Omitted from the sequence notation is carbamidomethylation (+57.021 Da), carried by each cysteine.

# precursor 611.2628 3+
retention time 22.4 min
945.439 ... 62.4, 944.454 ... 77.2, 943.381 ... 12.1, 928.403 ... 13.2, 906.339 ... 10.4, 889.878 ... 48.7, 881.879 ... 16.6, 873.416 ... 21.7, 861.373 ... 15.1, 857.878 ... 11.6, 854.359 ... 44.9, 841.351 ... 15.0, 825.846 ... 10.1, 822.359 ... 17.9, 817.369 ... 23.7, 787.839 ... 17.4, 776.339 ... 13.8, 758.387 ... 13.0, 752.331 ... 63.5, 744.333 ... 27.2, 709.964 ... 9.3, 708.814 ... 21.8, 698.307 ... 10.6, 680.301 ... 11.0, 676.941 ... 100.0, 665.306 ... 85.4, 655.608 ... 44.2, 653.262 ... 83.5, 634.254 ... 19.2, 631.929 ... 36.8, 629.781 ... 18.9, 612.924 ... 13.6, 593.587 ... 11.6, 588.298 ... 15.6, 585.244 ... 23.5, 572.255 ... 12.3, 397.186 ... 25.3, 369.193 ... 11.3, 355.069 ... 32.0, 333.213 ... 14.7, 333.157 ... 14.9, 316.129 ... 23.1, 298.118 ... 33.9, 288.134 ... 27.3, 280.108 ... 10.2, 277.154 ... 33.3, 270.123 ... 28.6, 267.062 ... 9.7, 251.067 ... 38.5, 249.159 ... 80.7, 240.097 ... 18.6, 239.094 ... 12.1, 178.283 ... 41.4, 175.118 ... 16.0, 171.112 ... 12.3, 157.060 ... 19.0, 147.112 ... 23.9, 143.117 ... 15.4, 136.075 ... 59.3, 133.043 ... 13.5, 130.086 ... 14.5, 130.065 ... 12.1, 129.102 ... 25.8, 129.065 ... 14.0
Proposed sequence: EQNDKTYCQPCFNK [90%]
Intensity explained: 19%
Source protein: Leupaxin (LPXN, O60711)
Residues: 369-382
Taxon: Homo sapiens
Order taken from the database: E1-Q2, N3-C8, P10-N13
Peaks accounted for: 147.112 y1; 665.306 y5; 333.157 y5^2+; 397.186 y6^2+; 787.839 y12^2+; 129.102 y1-18; 130.086 y1-17; 776.339 y6-17; 240.097 b2-18; 698.307 b6-18; 861.373 b7-18; 133.043 immonium C(cam); 136.075 immonium Y

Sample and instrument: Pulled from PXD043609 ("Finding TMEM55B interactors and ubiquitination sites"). The sample was sourced from Homo sapiens. Sample details: strain: U2OS; material: cells; genotype: overexpression of TMEM55B-GFP; extract: GFP immunoprecipitation, gel bands. The proteins had been digested by trypsin. Instrument: Orbitrap Fusion Lumos (fragmentation by HCD).